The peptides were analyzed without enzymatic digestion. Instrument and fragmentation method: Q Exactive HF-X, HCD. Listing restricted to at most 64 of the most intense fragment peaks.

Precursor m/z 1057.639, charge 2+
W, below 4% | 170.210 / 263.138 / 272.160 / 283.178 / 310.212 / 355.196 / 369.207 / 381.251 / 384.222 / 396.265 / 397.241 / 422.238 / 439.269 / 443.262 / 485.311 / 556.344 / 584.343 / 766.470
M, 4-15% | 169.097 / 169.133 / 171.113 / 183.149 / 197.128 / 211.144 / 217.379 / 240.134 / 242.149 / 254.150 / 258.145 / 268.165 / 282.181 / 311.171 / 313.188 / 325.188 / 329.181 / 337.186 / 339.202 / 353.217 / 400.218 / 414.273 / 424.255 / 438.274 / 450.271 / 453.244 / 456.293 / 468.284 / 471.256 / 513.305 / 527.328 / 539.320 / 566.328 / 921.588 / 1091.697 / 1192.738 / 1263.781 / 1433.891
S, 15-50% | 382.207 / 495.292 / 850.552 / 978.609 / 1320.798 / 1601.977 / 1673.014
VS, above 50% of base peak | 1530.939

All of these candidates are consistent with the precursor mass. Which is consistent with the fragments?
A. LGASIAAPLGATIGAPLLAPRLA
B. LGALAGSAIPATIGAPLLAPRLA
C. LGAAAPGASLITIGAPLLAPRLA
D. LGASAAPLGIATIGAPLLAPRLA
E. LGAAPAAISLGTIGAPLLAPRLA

LGASIAAPLGATIGAPLLAPRLA, choice A. Matched b and y ions stand at 18 for A, 10 for B, 11 for C, 14 for D and 10 for E.

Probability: 0.99
Annotation:
m/z 1530.939: y16
m/z 978.609: y10
m/z 495.292: b6-H2O
m/z 850.552: y8
m/z 1601.977: y17
m/z 1673.014: y18
m/z 1320.798: y14
m/z 311.171: b4-H2O
m/z 456.293: y4
m/z 1192.738: y12
m/z 424.255: b5-H2O
m/z 169.097: int. AP
m/z 527.328: y5
m/z 339.202: int. APLG
m/z 1091.697: y11
m/z 329.181: b4
m/z 1263.781: y13
m/z 211.144: int. PL
m/z 566.328: b7-H2O
m/z 268.165: int. PLG
m/z 353.217: int. IAAP
m/z 183.149: int. PL-CO
m/z 242.149: b3
m/z 240.134: int. AAP
m/z 254.150: int. ASI-H2O
m/z 1433.891: y15
m/z 513.305: b6
m/z 171.113: b2
m/z 921.588: y9
m/z 282.181: int. APL
m/z 556.344: a7
m/z 439.269: y4-NH3
m/z 272.160: int. ASI
m/z 584.343: b7
m/z 485.311: a6